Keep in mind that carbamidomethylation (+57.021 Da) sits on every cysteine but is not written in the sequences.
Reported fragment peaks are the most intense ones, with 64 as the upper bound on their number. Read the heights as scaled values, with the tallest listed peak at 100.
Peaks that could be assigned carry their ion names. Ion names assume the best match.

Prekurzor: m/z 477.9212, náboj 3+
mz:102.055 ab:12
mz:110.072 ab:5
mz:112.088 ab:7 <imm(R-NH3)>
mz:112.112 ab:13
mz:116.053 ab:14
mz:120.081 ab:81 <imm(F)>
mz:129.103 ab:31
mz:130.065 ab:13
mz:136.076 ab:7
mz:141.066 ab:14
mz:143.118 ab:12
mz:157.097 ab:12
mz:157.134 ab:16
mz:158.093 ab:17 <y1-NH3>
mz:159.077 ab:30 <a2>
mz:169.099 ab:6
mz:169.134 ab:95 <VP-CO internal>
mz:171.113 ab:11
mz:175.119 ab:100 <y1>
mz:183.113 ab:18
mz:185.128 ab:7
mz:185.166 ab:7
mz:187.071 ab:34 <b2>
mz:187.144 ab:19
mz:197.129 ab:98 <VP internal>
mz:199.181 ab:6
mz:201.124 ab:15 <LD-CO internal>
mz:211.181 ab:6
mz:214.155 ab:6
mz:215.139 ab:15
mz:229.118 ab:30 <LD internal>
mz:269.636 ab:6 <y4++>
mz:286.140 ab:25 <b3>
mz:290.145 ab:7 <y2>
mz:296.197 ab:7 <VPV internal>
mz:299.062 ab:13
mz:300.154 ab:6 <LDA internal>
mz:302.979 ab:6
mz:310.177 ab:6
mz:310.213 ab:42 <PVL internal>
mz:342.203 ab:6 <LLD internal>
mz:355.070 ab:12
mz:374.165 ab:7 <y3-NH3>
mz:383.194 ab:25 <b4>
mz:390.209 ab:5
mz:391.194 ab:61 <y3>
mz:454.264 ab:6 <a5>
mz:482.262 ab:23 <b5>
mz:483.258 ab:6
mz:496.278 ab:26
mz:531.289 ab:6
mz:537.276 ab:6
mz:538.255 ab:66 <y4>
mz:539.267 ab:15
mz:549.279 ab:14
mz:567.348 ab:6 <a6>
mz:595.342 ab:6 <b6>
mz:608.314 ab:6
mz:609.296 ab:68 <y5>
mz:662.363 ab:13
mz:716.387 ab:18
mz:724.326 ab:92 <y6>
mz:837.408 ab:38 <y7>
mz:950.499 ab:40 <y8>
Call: ADVPVLLDAFTDR (high, 99%)
Monoisotopic mass: 1430.7405 Da
Precursor mass error: +0.9 ppm
Matched intensity: 72%
Organism: Frankia alni
Neutral mass: 1430.742 Da
Residues the ladder does not order: A1-D2

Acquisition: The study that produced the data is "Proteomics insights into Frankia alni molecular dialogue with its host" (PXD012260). Origin (species): Frankia alni ACN14a. Recorded for this sample: strain: ACN14a. Proteins were cut into peptides with trypsin. The data come from Q Exactive.